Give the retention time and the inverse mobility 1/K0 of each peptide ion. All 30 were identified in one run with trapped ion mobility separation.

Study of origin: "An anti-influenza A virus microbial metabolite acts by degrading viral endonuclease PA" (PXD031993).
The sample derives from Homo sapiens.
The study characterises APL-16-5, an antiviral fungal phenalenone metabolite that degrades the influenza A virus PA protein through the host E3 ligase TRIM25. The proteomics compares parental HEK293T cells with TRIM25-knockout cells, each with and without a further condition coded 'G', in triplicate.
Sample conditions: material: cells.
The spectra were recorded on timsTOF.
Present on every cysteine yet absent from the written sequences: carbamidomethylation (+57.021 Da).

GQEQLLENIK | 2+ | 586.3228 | 37.3 min | 0.928
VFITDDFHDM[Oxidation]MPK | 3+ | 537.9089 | 49.2 min | 0.807
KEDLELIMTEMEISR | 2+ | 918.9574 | 70.5 min | 1.124
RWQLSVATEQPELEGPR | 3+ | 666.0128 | 49.8 min | 0.887
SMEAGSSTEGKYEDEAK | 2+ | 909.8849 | 10.7 min | 1.159
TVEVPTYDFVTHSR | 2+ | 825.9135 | 47.5 min | 1.136
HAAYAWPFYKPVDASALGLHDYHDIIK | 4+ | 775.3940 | 67.5 min | 1.076
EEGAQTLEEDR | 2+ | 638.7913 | 13.7 min | 0.928
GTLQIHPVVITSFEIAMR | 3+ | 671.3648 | 77.3 min | 0.901
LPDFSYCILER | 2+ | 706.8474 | 68.8 min | 1.017
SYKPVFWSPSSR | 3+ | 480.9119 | 40.8 min | 0.785
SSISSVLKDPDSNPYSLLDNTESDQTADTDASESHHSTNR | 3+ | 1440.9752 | 53.7 min | 1.196
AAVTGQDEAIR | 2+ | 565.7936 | 13.7 min | 0.889
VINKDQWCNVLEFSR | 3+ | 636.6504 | 57.1 min | 0.832
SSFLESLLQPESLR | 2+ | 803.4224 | 83.2 min | 1.052
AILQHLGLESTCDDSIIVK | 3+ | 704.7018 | 59.1 min | 0.905
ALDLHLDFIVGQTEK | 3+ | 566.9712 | 71.7 min | 0.830
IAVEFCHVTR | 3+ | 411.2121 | 30.8 min | 0.765
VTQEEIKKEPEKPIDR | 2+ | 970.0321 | 9.5 min | 1.183
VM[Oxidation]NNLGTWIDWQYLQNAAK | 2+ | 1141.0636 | 81.2 min | 1.255
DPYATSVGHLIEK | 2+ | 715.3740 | 39.7 min | 1.029
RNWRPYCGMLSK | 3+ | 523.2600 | 26.3 min | 0.837
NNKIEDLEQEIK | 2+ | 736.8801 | 39.1 min | 1.044
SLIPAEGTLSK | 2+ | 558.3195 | 39.7 min | 0.907
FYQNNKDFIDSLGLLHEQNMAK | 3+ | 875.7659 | 63.6 min | 1.108
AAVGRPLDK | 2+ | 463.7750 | 8.4 min | 0.824
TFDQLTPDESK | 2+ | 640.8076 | 28.5 min | 0.932
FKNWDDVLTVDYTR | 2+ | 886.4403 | 59.8 min | 1.123
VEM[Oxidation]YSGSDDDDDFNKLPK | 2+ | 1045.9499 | 32.6 min | 1.175
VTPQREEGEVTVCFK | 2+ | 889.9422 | 29.8 min | 1.132